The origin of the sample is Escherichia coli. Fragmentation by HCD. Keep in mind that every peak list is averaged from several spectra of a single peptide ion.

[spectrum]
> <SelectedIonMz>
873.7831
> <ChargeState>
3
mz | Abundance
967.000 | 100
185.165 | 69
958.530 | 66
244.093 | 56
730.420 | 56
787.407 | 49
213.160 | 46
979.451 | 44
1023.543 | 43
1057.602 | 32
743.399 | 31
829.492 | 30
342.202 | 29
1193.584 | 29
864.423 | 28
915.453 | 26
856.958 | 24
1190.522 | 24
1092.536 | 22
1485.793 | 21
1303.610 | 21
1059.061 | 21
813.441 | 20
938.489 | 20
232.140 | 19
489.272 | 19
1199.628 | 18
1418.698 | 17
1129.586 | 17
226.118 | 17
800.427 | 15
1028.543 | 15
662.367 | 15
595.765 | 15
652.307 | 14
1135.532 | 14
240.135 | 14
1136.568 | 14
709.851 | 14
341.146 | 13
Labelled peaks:
mz,ion
967.000,y17 2+
958.530,y8
244.093,internal-DGA
730.420,y6
787.407,y22 3+
1023.543,y18 2+
1057.602,y9
829.492,y7
342.202,internal-IVE
856.958,y15 2+
1059.061,y19 2+
813.441,y14 2+
938.489,y16 2+
Top hit: MKDGAALGYSHGFNIVEVGEQIRK, 90%
Modifications: none
Formula: C115H183N33O35S
Matched intensity: 47%
Organism: Escherichia coli
Stretches of unproven order: M1-K2, D3-A5, H11-I15, G19-K24